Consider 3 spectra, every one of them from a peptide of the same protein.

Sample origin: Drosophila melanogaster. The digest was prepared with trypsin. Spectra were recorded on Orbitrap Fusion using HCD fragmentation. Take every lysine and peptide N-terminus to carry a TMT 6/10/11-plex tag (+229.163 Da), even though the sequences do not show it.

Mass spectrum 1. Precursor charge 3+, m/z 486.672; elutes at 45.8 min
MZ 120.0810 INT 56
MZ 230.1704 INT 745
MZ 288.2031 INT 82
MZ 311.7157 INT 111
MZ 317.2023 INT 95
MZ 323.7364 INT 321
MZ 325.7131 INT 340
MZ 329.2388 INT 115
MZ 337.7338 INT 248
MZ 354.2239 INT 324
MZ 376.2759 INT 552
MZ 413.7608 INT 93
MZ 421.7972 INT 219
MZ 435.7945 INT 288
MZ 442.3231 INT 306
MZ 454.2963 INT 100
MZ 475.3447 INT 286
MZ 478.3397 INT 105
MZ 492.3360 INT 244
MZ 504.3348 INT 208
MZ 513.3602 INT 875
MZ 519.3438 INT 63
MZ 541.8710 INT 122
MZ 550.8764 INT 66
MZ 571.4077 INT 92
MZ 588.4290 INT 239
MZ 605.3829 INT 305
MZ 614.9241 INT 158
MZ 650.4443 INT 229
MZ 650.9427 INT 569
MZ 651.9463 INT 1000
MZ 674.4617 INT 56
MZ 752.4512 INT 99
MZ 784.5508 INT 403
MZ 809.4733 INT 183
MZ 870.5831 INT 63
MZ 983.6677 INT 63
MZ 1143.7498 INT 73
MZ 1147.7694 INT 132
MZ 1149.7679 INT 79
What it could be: {"SKPVIVK": "99%"}
Fragment assignments:
230.1704 → intact tag
317.2023 → b1
337.7338 → b2^2
376.2759 → y1
435.7945 → b4^2
475.3447 → y2
492.3360 → b5^2
541.8710 → b6^2
571.4077 → y6^2
588.4290 → y3
674.4617 → b2
784.5508 → y5
870.5831 → b4
983.6677 → b5
Apparently also in the isolation window: VLAHGFTQK/3 at m/z 486.97, with b2 442.3231, y2 504.3348, b3 513.3602, y3 605.3829, y4 752.4512, y5 809.4733

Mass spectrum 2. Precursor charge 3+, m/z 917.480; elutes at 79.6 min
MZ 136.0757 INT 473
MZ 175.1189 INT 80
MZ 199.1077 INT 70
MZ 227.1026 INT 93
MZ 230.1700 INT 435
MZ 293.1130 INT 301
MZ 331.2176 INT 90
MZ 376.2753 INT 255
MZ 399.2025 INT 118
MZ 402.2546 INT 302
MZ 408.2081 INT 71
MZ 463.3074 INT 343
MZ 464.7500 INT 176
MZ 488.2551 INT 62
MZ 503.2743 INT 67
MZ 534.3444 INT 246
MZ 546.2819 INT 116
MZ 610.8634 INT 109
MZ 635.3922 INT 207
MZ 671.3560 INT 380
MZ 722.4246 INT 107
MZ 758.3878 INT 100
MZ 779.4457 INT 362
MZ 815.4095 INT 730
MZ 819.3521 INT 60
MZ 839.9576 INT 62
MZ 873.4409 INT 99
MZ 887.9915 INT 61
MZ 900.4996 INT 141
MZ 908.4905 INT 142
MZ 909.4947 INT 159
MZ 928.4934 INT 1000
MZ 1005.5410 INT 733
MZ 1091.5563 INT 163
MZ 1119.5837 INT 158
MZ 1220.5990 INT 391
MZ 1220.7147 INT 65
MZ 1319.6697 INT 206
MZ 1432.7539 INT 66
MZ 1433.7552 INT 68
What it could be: {"TAPGDSGLYEVIAQNPEGSTASK": "99%"}
Fragment assignments:
136.0757 → imm. Y
199.1077 → internal-PE-28
227.1026 → internal-PE
230.1700 → intact tag
293.1130 → internal-YE
331.2176 → b1
376.2753 → y1
402.2546 → b2
463.3074 → y2
503.2743 → y8^2
534.3444 → y3
635.3922 → y4
671.3560 → b5
722.4246 → y5
758.3878 → b6
779.4457 → y6
815.4095 → b7
900.4996 → a8
908.4905 → y7
909.4947 → y7 13C
928.4934 → b8
1005.5410 → y8
1091.5563 → b9
1119.5837 → y9
1220.5990 → b10
1319.6697 → b11
1432.7539 → b12
1433.7552 → b12 13C

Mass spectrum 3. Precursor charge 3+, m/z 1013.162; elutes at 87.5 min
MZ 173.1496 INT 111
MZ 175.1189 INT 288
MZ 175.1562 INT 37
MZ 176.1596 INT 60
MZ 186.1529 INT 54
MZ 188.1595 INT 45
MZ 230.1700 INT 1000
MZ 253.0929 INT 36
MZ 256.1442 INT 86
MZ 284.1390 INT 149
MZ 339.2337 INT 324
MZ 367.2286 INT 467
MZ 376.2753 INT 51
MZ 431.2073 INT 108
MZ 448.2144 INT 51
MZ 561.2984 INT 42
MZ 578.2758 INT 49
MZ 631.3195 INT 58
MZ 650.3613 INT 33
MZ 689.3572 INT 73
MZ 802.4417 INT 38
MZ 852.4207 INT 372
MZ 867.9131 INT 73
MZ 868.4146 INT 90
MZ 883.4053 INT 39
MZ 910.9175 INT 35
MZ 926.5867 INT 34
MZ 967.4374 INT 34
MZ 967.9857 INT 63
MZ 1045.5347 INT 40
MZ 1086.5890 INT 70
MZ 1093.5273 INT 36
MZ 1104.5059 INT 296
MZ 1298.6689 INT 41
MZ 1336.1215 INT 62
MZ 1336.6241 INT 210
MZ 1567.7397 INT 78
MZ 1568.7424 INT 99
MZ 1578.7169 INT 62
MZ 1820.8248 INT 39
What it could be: {"HPWFFMLDRPVYDHDYQIGTDR": "99%"}
Fragment assignments:
175.1189 → y1
230.1700 → intact tag
253.0929 → internal-DH
256.1442 → internal-PW-28
284.1390 → internal-PW
339.2337 → a1
367.2286 → b1
431.2073 → internal-PWF
448.2144 → y4
561.2984 → y5
578.2758 → internal-PWFF
650.3613 → b3
689.3572 → y6
852.4207 → y7
867.9131 → y14^2
868.4146 → y14^2 13C
1093.5273 → b15^2
1104.5059 → y9
1336.1215 → y21^2
1578.7169 → y13

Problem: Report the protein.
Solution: Protein Obscurin (Obsc, A8DYP0).